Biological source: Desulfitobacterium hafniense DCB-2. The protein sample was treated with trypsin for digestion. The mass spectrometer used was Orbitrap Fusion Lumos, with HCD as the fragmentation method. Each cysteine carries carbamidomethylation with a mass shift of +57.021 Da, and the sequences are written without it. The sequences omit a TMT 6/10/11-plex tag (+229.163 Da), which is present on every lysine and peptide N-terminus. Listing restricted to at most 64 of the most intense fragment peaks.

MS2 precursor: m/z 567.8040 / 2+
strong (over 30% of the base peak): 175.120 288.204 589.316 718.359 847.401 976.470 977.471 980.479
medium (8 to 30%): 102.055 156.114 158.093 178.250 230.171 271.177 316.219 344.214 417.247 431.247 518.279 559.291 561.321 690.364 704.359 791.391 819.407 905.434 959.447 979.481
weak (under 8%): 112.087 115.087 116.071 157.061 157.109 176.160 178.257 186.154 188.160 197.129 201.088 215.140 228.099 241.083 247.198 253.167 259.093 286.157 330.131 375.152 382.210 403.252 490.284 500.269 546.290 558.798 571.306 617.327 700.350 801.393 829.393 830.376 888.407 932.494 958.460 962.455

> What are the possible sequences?
NSSAEEIR
Est. probability: 99%

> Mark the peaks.
102.055 (Imm-E); 112.087 (Imm-R-17); 157.109 (y1-18); 158.093 (y1-17); 175.120 (y1); 201.088 (AE internal); 230.171 (whole tag); 241.083 (EE-18 internal); 259.093 (EE internal); 271.177 (y2-17); 288.204 (y2); 316.219 (a1); 330.131 (AEE internal); 344.214 (b1); 375.152 (SSAE internal); 403.252 (a2); 417.247 (y3); 431.247 (b2); 490.284 (a3); 500.269 (b3-18); 518.279 (b3); 546.290 (y4); 558.798 (precursor-18^2); 559.291 (precursor-17^2); 561.321 (a4); 571.306 (b4-18); 589.316 (b4); 617.327 (y5); 690.364 (a5); 700.350 (b5-18); 704.359 (y6); 718.359 (b5); 791.391 (y7); 819.407 (a6); 829.393 (b6-18); 830.376 (b6-17); 847.401 (b6)

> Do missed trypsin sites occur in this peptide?
Zero.

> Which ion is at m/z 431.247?
At m/z 431.247 the ion is b2, which denotes the first 2 residues (NS), charge 1+.

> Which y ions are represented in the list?
y1, y2, y3, y4, y5, y6 and y7.

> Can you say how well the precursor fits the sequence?
Referenced to the computed m/z of 567.8013, the error is +4.8 ppm.